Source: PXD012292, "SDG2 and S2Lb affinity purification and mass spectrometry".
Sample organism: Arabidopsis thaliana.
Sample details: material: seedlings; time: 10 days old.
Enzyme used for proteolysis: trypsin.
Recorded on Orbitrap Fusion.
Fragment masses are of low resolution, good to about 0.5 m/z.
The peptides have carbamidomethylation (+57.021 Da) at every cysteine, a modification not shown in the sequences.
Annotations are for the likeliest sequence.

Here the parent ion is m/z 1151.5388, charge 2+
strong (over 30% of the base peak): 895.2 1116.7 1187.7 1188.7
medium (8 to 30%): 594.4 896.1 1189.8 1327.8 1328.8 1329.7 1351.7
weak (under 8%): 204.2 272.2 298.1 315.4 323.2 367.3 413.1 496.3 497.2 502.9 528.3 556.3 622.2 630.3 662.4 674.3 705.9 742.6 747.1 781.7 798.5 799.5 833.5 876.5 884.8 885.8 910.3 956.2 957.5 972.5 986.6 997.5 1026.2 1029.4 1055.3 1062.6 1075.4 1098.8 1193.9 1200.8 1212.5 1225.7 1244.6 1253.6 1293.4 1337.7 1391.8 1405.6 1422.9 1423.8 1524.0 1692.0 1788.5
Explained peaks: none
Possible identities: no reliable match
Measured neutral mass: 2301.063 Da